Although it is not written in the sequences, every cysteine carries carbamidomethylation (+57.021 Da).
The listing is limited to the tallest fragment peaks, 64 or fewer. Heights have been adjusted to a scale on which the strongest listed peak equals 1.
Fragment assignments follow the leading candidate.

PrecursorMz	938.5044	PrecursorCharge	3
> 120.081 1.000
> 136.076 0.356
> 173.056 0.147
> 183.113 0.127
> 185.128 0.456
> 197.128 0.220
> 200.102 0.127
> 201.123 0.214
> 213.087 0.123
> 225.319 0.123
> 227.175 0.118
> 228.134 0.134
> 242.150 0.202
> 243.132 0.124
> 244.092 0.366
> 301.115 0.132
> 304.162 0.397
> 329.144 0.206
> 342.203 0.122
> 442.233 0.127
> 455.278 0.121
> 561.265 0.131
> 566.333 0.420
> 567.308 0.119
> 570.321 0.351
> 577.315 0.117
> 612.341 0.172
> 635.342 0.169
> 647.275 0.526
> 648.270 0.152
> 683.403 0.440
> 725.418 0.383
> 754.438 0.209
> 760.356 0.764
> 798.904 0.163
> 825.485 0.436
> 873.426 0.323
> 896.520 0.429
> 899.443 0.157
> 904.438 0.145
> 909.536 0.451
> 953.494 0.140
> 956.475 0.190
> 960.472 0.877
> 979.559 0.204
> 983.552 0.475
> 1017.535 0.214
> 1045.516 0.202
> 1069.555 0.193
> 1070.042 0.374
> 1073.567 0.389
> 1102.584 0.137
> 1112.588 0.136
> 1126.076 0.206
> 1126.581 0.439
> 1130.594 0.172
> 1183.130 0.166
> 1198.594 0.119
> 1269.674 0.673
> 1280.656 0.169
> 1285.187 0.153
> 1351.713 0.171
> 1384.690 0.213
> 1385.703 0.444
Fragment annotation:
y2 +ER: 304.162
y5 +NND: 647.275
y6 +L: 760.356
y7 +I: 873.426
y8 +S: 960.472
y9 +L: 1073.567
y11 +PV: 1269.674
y11(2+): 635.342
y12 +D: 1384.690
b3 +VND: 329.144
b4 +I: 442.233
b9: 1017.535
b10 +I: 1130.594
b10-H2O: 1112.588
int. DIL: 342.203
imm(Y): 136.076
Sequence: VNDILELYGILSVDPVLSILNNDER - 0.99
Calculated mass: 2812.4858 Da | Mass error: +2.0 ppm | Bond coverage: 12 of 24 | Protein: Mini-chromosome maintenance complex-binding protein (MCMBP, Q9BTE3) | Protein positions: 252-276

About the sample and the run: The sample under study is from Homo sapiens. Recorded for this sample: strain: RPE-1; material: cells. Digested with trypsin. Precursors were fragmented using HCD.